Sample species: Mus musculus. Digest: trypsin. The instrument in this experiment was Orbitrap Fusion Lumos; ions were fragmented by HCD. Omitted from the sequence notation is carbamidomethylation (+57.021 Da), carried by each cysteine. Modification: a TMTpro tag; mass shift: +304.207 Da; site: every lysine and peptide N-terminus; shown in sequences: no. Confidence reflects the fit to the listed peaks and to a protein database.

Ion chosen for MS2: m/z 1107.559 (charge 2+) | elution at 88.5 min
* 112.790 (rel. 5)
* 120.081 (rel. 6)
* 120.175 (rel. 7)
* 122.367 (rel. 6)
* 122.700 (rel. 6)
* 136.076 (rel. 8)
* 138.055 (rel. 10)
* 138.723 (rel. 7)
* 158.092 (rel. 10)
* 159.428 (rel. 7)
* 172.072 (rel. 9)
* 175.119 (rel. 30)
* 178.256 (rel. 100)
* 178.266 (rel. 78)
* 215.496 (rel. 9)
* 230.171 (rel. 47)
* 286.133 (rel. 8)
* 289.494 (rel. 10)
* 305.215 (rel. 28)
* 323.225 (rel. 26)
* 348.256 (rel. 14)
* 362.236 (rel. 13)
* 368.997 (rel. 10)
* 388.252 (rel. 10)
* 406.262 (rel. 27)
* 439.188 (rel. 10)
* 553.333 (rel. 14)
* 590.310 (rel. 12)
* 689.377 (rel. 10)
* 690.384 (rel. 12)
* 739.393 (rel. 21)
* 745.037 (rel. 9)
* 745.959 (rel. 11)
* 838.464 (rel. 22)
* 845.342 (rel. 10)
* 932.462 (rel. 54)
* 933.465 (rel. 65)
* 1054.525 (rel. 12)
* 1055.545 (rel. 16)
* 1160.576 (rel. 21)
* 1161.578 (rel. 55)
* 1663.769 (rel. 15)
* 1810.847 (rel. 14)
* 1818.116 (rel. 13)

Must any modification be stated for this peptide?
None.

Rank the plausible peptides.
TFGEVTDLDNEVNGMLR
How sure: 0.99

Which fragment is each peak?
175.119 → y1
590.310 → y5
689.377 → y6
932.462 → y8
1160.576 → y10
406.262 → b1
553.333 → b2
739.393 → b4
838.464 → b5
158.092 → y1-NH3
120.081 → imm(F)
305.215 → tag ion

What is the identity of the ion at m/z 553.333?
At m/z 553.333 the ion is b2, which denotes the first 2 residues (TF), charge 1+.